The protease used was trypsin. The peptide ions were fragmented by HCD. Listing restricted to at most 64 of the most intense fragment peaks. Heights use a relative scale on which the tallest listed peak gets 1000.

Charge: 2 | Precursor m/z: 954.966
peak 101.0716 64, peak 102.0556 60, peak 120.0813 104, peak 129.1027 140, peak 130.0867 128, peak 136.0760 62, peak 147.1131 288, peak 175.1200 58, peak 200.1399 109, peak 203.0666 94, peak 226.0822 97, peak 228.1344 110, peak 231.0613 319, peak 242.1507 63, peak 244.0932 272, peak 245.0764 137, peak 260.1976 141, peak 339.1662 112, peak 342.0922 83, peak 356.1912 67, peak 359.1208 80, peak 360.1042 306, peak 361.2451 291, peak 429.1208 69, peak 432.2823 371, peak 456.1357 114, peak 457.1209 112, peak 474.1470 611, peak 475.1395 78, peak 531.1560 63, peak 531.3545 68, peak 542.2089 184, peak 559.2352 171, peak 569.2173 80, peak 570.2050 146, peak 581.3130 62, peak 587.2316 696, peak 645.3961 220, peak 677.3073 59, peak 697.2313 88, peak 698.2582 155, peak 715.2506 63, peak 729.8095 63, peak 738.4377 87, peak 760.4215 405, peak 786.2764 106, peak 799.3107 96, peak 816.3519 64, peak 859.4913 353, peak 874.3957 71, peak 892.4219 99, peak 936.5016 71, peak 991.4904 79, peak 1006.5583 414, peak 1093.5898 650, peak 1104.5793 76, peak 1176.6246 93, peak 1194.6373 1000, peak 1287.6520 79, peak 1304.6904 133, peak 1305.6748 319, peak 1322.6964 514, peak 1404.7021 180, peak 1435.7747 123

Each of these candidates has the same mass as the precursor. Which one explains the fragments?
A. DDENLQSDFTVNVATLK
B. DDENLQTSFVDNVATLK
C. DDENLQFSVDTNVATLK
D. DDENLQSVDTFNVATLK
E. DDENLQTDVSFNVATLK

Answer: B
Series b and y, matched ions: 13 for A, 17 for B, 13 for C, 13 for D and 15 for E.

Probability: 0.99
Fragment ions:
  101.0716 Q immonium
  102.0556 E immonium
  120.0813 F immonium
  129.1027 y1-H2O+
  130.0867 y1-NH3+
  147.1131 y1+
  200.1399 int NL-CO
  203.0666 a2+
  226.0822 int EN-H2O
  228.1344 int NL
  231.0613 b2+
  242.1507 int LQ
  244.0932 int EN
  245.0764 int DE
  260.1976 y2+
  342.0922 b3-H2O+
  356.1912 int NLQ
  359.1208 int DEN
  360.1042 b3+
  361.2451 y3+
  432.2823 y4+
  456.1357 b4-H2O+
  457.1209 b4-NH3+
  474.1470 b4+
  531.3545 y5+
  559.2352 a5+
  569.2173 b5-H2O+
  570.2050 b5-NH3+
  587.2316 b5+
  645.3961 y6+
  698.2582 b6-NH3+
  760.4215 y7+
  799.3107 b7-NH3+
  859.4913 y8+
  1006.5583 y9+
  1093.5898 y10+
  1176.6246 y11-H2O+
  1194.6373 y11+
  1304.6904 y12-H2O+
  1305.6748 y12-NH3+
  1322.6964 y12+
  1435.7747 y13+